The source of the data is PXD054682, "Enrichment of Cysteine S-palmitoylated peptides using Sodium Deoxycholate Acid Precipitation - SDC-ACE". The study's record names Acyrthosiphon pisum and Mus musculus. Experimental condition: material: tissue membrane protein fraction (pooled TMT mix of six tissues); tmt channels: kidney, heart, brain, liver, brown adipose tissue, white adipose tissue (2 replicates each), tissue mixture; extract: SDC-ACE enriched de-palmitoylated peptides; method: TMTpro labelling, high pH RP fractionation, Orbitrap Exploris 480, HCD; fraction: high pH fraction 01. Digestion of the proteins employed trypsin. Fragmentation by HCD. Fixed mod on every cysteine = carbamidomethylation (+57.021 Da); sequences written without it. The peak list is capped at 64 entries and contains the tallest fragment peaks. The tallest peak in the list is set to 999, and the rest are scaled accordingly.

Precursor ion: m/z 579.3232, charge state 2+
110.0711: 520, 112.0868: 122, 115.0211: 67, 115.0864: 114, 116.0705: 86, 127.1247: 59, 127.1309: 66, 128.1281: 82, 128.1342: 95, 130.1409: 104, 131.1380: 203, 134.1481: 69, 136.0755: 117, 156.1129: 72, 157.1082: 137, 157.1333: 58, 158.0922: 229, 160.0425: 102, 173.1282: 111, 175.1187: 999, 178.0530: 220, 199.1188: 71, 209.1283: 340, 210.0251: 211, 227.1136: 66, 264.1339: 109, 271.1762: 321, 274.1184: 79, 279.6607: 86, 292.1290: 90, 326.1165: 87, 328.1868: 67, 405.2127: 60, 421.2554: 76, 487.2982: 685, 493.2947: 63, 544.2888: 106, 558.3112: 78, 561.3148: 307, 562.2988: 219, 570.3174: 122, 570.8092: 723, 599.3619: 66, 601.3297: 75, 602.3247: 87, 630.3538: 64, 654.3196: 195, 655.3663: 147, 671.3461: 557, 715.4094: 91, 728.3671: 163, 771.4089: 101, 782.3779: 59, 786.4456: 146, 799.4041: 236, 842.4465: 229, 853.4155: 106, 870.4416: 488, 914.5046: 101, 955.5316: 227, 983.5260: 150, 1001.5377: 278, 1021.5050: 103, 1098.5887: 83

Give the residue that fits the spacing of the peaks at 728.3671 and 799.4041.
The observed gap, 71.0370, agrees with the residue mass of alanine (A), 71.0371.

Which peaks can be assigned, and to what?
m/z 175.1187: y1 +R
m/z 487.2982: y5
m/z 602.3247: y6 +D
m/z 715.4094: y7 +L
m/z 786.4456: y8 +A
m/z 914.5046: y9 +Q
m/z 1001.5377: y10 +S
m/z 671.3461: b6
m/z 728.3671: b7 +G
m/z 799.4041: b8 +A
m/z 870.4416: b9 +A
m/z 983.5260: b10 +I
m/z 157.1082: y1-H2O
m/z 158.0922: y1-NH3
m/z 271.1762: y2-NH3
m/z 227.1136: b2-NH3
m/z 654.3196: b6-NH3
m/z 782.3779: b8-NH3
m/z 853.4155: b9-NH3
m/z 771.4089: a8
m/z 842.4465: a9
m/z 955.5316: a10
m/z 570.3174: precursor-H2O²⁺
m/z 570.8092: precursor-NH3²⁺
m/z 112.0868: imm(R-NH3)

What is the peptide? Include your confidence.
- RSQALDGAAIR - 99%

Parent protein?
Unconventional myosin-VIIb (Myo7b, Q99MZ6, Mus musculus), residues 759 to 769.

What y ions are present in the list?
y1, y5, y6, y7, y8, y9 and y10.